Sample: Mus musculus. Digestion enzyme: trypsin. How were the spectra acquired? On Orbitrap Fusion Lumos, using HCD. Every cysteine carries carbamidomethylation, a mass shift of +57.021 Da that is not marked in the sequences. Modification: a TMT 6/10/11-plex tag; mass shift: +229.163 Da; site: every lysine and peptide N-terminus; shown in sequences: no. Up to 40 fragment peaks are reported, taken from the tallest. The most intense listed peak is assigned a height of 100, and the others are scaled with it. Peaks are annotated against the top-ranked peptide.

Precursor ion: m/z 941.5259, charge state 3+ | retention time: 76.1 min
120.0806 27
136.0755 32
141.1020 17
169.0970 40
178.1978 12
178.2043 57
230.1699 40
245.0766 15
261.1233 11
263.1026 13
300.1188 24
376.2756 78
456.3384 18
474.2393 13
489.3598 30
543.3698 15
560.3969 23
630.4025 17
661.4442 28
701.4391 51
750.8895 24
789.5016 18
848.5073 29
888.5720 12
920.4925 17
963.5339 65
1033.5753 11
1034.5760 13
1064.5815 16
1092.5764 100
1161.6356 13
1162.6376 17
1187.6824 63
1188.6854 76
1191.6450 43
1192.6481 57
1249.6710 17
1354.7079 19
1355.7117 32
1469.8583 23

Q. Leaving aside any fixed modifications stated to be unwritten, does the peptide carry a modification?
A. No.

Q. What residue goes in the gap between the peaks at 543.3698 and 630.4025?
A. The residue mass of serine (S) is 87.0320, which matches the gap of 87.0327.

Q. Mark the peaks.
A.
| m/z | ion |
|---|---|
| 376.2756 | y1 +K |
| 489.3598 | y2 +I |
| 560.3969 | y3 +A |
| 661.4442 | y4 +T |
| 789.5016 | y5 +Q |
| 888.5720 | y6 +V |
| 1187.6824 | y9 +PSD |
| 456.3384 | b2 +LL |
| 543.3698 | b3 +S |
| 630.4025 | b4 +S |
| 701.4391 | b5 +A |
| 848.5073 | b6 +F |
| 963.5339 | b7 +D |
| 1092.5764 | b8 +E |
| 1191.6450 | b9 +V |
| 1354.7079 | b10 +Y |
| 1064.5815 | a8 |
| 141.1020 | internal PA-CO |
| 169.0970 | internal PA |
| 245.0766 | internal DE |
| 261.1233 | internal YP |
| 263.1026 | internal FD |
| 300.1188 | internal PSD |
| 120.0806 | Imm-F |
| 136.0755 | Imm-Y |
| 230.1699 | cleaved tag |
| 1188.6854 | y9 iso1 |
| 1192.6481 | b9 iso1 |
| 1355.7117 | b10 iso1 |

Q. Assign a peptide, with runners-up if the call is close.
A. LLSSAFDEVYPALPSDVQTAIK
Chance of being right: 99%

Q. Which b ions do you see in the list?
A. b2, b3, b4, b5, b6, b7, b8, b9 and b10.

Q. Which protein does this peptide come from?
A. Importin-5 (Ipo5, Q8BKC5), residues 69 to 90.

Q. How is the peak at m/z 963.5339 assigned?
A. The ion b7 accounts for m/z 963.5339: the first 7 residues (LLSSAFD), charge 1+.

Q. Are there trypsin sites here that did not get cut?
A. No missed sites.